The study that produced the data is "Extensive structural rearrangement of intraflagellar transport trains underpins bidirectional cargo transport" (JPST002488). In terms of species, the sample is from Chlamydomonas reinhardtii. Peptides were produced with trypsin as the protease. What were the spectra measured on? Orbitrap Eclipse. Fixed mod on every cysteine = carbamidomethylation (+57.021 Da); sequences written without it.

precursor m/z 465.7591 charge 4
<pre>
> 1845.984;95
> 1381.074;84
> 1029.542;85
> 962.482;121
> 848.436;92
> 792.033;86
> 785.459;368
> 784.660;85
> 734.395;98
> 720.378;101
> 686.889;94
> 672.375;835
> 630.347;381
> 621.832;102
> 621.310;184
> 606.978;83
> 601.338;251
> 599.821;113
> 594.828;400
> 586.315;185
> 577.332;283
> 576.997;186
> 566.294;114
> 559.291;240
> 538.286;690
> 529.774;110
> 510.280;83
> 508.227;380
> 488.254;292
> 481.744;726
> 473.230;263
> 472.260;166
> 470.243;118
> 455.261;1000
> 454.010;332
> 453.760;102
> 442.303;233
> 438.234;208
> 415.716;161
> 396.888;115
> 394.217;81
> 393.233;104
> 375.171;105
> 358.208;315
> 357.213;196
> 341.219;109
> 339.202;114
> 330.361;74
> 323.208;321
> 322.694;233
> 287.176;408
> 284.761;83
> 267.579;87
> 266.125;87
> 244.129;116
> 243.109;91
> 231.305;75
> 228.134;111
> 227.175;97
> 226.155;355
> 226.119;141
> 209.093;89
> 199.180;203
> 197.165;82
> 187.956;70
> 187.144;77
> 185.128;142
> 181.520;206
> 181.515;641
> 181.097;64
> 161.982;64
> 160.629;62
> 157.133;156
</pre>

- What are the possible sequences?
  MDKLIALINQHQPPKN
Conf.: secure, 99%
Alternative assignments: none

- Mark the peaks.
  {"internal-IA-CO": 157.133, "internal-IA": 185.128, "internal-LI-CO": 199.180, "internal-QP": 226.119, "internal-PK": 226.155, "internal-LI": 227.175, "y4++": 228.134, "internal-NQ": 243.109, "y2-NH3": 244.129, "internal-QH": 266.125, "internal-PPK": 323.208, "internal-LIN": 341.219, "internal-DKL": 357.213, "y3": 358.208, "b3": 375.171, "b7++": 393.233, "y10+++": 396.888, "y4-NH3": 438.234, "y4": 455.261, "b4-H2O": 470.243, "y8-NH3++": 473.230, "y8++": 481.744, "b4": 488.254, "internal-NQHQ": 508.227, "y9-NH3++": 529.774, "y9++": 538.286, "y5-NH3": 566.294, "y15+++": 576.997, "y15+++ isotope": 577.332, "y10-NH3++": 586.315, "y10++": 594.828, "b5": 601.338, "y11-NH3++": 621.832, "y11++": 630.347, "b6": 672.375, "y12++": 686.889, "y6": 720.378, "b7": 785.459, "y7": 848.436, "y8": 962.482}

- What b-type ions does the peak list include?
  b3, b4, b5, b6 and b7.